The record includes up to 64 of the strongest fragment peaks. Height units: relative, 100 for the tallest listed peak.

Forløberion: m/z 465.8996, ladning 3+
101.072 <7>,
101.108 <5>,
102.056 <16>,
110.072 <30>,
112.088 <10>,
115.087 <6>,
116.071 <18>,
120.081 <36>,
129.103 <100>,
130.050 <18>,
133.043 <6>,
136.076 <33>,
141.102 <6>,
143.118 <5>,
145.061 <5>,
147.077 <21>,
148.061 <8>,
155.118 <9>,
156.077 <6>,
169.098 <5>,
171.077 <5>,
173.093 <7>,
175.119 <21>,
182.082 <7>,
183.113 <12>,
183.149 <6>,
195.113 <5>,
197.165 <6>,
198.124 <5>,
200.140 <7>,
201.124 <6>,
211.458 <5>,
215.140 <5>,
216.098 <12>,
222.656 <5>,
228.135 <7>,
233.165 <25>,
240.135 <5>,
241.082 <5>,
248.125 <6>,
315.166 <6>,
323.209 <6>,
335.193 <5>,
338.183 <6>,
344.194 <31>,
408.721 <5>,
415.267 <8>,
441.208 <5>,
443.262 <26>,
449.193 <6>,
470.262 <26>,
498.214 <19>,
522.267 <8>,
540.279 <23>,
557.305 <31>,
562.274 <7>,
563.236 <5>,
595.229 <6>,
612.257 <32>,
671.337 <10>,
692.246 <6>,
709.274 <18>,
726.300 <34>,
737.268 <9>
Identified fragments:
- y(5), 726.300
- imm Y, 136.076
- y(4), 612.257
- b(4), 344.194
- b(6), 557.305
- b(5), 443.262
- b(6)-NH3, 540.279
- y(3), 498.214
- y(5)-NH3, 709.274
- SGA internal, 216.098
- imm R-NH3, 112.088
- a(5), 415.267
- GAV internal, 228.135
- y(1), 182.082
- y(9)²⁺, 562.274
- y(4)-NH3, 595.229
- y(2), 338.183
- SGAV internal, 315.166
- imm C(cam), 133.043
- b(2)-H2O, 198.124
- a(1), 101.108
Interpretation: KSGAVNLNNC(cam)RY, 0.99
Precursor error: +3.2 ppm | Matched intensity: 39% | Residues whose order the peaks leave open: K1-G3

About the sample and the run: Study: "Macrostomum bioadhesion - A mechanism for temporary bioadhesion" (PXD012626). Taxonomy: Macrostomum lignano. Peptides were produced with Lys-N as the protease. The spectra come from Q Exactive, and fragmentation was by HCD.